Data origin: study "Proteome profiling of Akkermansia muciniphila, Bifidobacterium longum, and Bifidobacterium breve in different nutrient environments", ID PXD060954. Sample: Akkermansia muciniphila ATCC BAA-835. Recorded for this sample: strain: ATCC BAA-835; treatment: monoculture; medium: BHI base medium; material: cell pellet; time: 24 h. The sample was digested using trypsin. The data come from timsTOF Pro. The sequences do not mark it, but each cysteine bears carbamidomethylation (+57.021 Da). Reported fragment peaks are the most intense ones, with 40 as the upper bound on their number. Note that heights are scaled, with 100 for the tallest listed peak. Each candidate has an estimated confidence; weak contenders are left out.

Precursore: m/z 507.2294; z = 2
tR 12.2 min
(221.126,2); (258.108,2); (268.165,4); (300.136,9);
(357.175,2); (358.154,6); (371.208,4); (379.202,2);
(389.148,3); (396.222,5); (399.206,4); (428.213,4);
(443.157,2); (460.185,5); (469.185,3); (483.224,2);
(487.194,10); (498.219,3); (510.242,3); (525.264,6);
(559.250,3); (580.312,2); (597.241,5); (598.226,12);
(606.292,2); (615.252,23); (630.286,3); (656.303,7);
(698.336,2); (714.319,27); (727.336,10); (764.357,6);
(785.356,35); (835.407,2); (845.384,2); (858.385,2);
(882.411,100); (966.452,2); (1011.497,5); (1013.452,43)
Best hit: MPAVQEMAH (prob. 0.99)
Modifications: none; Formula: C42H68N12O13S2; Calculated monoisotopic mass: 1012.4470 Da; Precursor error: -2.7 ppm; Bond coverage: 7 of 8; Precursor neutral mass: 1012.444 Da; Cleavage: one end was not made by the enzyme; Order not shown by the fragments: M7-A8
Peak labels:
(221.126,2) = ?; (258.108,2) = int QE; (268.165,4) = int PAV; (300.136,9) = b3;
(357.175,2) = int VQE; (358.154,6) = y3; (371.208,4) = a4; (379.202,2) = ?;
(389.148,3) = int QEM; (396.222,5) = int PAVQ; (399.206,4) = b4; (428.213,4) = int AVQE;
(443.157,2) = ?; (460.185,5) = int QEMA; (469.185,3) = y4-H2O; (483.224,2) = ?;
(487.194,10) = y4; (498.219,3) = precursor-H2O^2; (510.242,3) = ?; (525.264,6) = int PAVQE;
(559.250,3) = ?; (580.312,2) = ?; (597.241,5) = y5-H2O; (598.226,12) = y5-NH3;
(606.292,2) = ?; (615.252,23) = y5; (630.286,3) = ?; (656.303,7) = b6;
(698.336,2) = ?; (714.319,27) = y6; (727.336,10) = ?; (764.357,6) = ?;
(785.356,35) = y7; (835.407,2) = ?; (845.384,2) = ?; (858.385,2) = b8;
(882.411,100) = y8; (966.452,2) = ?; (1011.497,5) = ?; (1013.452,43) = precursor